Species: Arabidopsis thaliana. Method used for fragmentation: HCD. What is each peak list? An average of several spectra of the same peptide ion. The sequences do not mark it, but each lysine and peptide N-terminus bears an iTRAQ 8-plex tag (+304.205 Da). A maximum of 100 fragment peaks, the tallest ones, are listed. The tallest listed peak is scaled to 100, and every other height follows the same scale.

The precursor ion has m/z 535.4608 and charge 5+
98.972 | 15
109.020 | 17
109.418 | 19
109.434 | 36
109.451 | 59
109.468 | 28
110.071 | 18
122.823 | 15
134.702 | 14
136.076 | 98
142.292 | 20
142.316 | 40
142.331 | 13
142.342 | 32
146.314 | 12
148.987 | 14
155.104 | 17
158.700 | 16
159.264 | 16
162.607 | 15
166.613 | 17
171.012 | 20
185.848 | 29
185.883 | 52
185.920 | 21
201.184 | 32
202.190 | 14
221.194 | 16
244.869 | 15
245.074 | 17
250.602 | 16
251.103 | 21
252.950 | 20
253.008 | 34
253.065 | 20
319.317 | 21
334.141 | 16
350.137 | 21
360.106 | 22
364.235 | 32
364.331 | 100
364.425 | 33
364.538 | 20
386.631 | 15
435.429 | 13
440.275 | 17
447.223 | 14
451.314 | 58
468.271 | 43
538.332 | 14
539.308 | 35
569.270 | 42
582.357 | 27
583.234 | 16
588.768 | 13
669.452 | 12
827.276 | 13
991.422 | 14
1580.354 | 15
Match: YAADEDAFFADYAEAHMK
Confidence: fairly confident, 90%
Competing matches: none in contention
Modified residues: only the fixed ones | Formula: C107[13C]14H173N27[15N]2O37S | Calculated mass: 2672.2678 Da | Intensity explained: 25% | Bonds covered: 5 of 17 | Organism: Arabidopsis thaliana
Annotation: 451.314 is y1 | 582.357 is y2 | 447.223 is y9+++ | 468.271 is b1 | 539.308 is b2 | 440.275 is a1 | 334.141 is int. DAF | 350.137 is int. ADY | 360.106 is int. DED | 110.071 is H immonium | 136.076 is Y immonium